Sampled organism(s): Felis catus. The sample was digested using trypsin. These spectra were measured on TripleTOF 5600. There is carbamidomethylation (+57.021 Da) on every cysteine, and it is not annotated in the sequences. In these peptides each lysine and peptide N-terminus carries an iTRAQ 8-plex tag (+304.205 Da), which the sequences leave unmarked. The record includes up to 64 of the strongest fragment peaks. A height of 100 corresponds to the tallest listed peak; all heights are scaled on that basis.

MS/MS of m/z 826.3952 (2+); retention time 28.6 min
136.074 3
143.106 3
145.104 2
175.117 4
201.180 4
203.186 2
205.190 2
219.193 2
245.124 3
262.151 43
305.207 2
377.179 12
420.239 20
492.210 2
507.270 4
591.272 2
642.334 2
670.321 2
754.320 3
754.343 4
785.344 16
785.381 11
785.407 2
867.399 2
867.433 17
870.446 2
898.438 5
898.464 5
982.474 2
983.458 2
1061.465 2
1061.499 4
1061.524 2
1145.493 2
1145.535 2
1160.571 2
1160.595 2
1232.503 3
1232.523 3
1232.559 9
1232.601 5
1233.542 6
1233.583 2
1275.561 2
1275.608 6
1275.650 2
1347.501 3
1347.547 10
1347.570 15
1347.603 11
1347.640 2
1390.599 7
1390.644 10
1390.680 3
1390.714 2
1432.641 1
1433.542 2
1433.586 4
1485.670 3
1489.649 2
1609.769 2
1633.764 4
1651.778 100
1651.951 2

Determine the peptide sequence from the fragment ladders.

Charge 2+ and m/z 826.3952 put the neutral mass of the precursor at 1650.776 Da.

We read the y series from the C-terminus, starting from water plus a proton (19.018):
y1 175.117: +156.099 = R
y2 262.151: +87.034 = S
y3 377.179: +115.028 = D
y4 492.210: +115.031 = D
y5 591.272: +99.062 = V
y6 754.343: +163.071 = Y
y7 867.433: +113.090 = L/I
y ion 1232.559: +365.126 = an open gap
Spacing between the final y ion and MH+: 419.22 = D with the terminal +304.21

The b series goes from the N-terminus, and its starting value is a proton (1.007):
b1 420.239: +419.232 = D with the terminal +304.21
b2 507.270: +87.031 = S
b ion 898.438: +391.168 = an open gap
b ion 1061.499: +163.061 = Y
b ion 1160.571: +99.072 = V
b ion 1275.608: +115.037 = D
b ion 1390.644: +115.036 = D
Subtract the last b ion from the whole peptide (MH+, less water): 243.13 = tentatively R + S, order unknown

From b 507.270, y 867.433 and the neutral mass: 278.09 = tentatively D + Y, or M + M(+15.99), order unknown

From these steps alone: DS<gap 278.09>LYVDDSR. Each L may be isoleucine.

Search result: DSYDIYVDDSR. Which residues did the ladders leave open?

Gap 278.09 -> YD (278.090)
Peptide mass: 1650.768 Da (calculated).

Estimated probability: 0.99
Annotation: 175.117: y1, 262.151: y2, 377.179: y3, 492.210: y4, 591.272: y5, 754.343: y6, 867.433: y7, 1145.493: y9, 1232.559: y10, 420.239: b1, 507.270: b2, 898.438: b5, 1061.499: b6, 1160.571: b7, 1275.608: b8, 1390.644: b9, 245.124: y2-NH3, 642.334: a3, 870.446: a5, 1651.778: prec, 136.074: immonium Y